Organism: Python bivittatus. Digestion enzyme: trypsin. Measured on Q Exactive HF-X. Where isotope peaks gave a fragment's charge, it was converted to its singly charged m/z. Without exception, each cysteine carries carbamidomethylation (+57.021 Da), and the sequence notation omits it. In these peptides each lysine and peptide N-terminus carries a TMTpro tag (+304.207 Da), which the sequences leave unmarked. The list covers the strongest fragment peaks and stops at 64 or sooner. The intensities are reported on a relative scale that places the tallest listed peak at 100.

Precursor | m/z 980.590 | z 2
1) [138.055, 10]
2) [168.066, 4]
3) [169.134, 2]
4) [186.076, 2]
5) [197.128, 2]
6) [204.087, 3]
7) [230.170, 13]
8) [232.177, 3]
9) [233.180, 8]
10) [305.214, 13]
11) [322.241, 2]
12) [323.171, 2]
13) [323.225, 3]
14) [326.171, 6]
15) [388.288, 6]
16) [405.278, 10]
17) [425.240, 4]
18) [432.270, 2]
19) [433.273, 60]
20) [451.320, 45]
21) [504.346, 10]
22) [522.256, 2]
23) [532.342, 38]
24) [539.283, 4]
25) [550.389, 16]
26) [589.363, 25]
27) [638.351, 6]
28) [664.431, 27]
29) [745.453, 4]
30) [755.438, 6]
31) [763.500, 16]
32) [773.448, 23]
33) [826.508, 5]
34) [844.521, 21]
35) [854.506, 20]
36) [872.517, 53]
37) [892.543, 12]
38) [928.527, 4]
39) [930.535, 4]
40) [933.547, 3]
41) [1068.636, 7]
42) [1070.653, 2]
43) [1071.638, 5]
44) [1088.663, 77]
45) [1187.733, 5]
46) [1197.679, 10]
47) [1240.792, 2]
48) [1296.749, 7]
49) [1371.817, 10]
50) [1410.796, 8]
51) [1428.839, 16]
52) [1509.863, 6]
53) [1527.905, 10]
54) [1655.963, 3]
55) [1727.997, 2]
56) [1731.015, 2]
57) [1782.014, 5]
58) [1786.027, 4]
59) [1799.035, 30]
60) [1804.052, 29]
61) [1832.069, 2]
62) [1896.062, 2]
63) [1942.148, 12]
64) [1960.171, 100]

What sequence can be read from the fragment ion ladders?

The neutral mass of the precursor (m/z 980.590, 2+) is 1959.165 Da.

Start at 19.018 (water plus a proton) and follow the y series from the C-terminus:
y1 451.320: +432.302 = K(+304.21)
y2 550.389: +99.069 = V
y3 664.431: +114.042 = N
y4 763.500: +99.069 = V
y5 892.543: +129.043 = E
y7 1088.663: +196.120 = a gap that could be P + V
y8 1187.733: +99.070 = V
y10 1371.817: +184.084 = a gap that could be P + S
y11 1428.839: +57.022 = G
y12 1527.905: +99.066 = V
Gap between the last y ion and the whole peptide (MH+): 432.27 = Q with the terminal +304.21

Reading the b ions from the N-terminus, with a proton (1.007) as the start:
b1 433.273: +432.266 = Q with the terminal +304.21
b2 532.342: +99.069 = V
b3 589.363: +57.021 = G
b5 773.448: +184.085 = a gap that could be P + S
b6 872.517: +99.069 = V
b8 1068.636: +196.119 = a gap that could be P + V
b9 1197.679: +129.043 = E
b10 1296.749: +99.070 = V
b11 1410.796: +114.047 = N
b12 1509.863: +99.067 = V
From: last b ion; to: whole peptide (MH+ - H2O); difference: 432.30 = K(+304.21)

Partial sequence: QVG[gap 184.085]V[gap 196.119]EVNVK.

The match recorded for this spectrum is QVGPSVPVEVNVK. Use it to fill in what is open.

184.085 = PS (calculated 184.085)
196.119 = PV (calculated 196.121)
Peptide mass: 1959.165 Da (calculated).

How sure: 99%
Explained peaks: int VP-CO 169.134; int VP 197.128; cleaved tag 305.214; int PVE 326.171; a1 405.278; int VPVE 425.240; b1 433.273; y1 451.320; a2 504.346; b2 532.342; int PVEVN 539.283; y2 550.389; b3 589.363; int PVEVNV 638.351; y3 664.431; a5 745.453; b5-H2O 755.438; y4 763.500; b5 773.448; a6 844.521; b6-H2O 854.506; b6 872.517; y5 892.543; b8 1068.636; y7-H2O 1070.653; y7-NH3 1071.638; y7 1088.663; y8 1187.733; b9 1197.679; b10 1296.749; y10 1371.817; b11 1410.796; y11 1428.839; b12 1509.863; y12 1527.905; parent 1960.171